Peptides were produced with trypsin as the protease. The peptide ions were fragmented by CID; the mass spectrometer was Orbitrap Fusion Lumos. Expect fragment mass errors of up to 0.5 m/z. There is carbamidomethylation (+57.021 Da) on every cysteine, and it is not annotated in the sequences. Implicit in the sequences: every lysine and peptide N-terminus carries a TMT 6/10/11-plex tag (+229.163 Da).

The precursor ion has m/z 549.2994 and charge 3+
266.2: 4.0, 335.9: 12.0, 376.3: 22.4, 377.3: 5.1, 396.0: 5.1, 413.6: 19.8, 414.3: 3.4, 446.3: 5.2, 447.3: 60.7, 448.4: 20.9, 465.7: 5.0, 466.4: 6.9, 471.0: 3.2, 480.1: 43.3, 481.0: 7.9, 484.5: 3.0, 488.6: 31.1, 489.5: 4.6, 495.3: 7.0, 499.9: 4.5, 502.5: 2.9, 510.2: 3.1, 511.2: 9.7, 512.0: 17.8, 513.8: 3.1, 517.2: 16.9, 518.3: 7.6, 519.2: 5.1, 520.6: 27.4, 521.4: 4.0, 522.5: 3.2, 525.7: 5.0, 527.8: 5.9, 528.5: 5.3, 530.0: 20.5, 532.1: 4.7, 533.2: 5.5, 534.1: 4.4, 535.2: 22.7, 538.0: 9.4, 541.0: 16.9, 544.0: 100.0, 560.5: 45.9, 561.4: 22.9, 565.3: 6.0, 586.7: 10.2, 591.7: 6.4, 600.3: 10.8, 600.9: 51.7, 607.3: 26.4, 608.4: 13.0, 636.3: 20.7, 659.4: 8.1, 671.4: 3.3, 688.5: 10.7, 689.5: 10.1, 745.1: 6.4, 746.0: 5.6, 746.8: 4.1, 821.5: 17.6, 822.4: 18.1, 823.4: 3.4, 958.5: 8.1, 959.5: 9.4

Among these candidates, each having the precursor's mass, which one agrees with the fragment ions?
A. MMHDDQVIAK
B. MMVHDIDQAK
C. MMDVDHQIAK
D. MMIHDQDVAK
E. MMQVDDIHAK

Candidate C: MMDVDHQIAK.

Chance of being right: 0.99
Explained peaks: 376.3 y1+, 447.3 y2+, 560.5 y3+, 688.5 y4+, 413.6 y5++, 520.6 y7++, 607.3 b3+, 821.5 b5+, 958.5 b6+, 480.1 b6++, 544.0 b7++, 600.3 b8++, 636.3 b9++, 377.3 y1+ 13C, 448.4 y2+ 13C, 561.4 y3+ 13C, 608.4 b3+ 13C